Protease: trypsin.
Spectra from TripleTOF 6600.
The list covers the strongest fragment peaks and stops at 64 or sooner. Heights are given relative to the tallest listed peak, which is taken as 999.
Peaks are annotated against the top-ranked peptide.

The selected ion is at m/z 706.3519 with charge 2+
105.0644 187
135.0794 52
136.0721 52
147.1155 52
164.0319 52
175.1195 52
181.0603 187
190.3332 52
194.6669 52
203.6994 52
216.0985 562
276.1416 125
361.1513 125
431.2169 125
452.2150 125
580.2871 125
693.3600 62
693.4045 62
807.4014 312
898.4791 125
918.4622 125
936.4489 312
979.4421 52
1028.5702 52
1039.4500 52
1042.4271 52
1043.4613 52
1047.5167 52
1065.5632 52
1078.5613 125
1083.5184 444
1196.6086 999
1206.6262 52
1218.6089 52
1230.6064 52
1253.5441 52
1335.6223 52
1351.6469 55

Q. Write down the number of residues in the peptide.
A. Number of residues: 11.

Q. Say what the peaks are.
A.
- y1, 175.12
- y4, 580.29
- y5, 693.36
- y6, 807.40
- y7, 936.45
- y8, 1083.52
- y9, 1196.61
- b2, 216.10

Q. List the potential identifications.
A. SQLFENLQNYR, firm, 99%

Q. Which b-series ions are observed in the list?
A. b2.

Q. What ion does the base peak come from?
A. Peak at m/z 1196.6086, assigned y9: the last 9 residues (LFENLQNYR), charge 1+.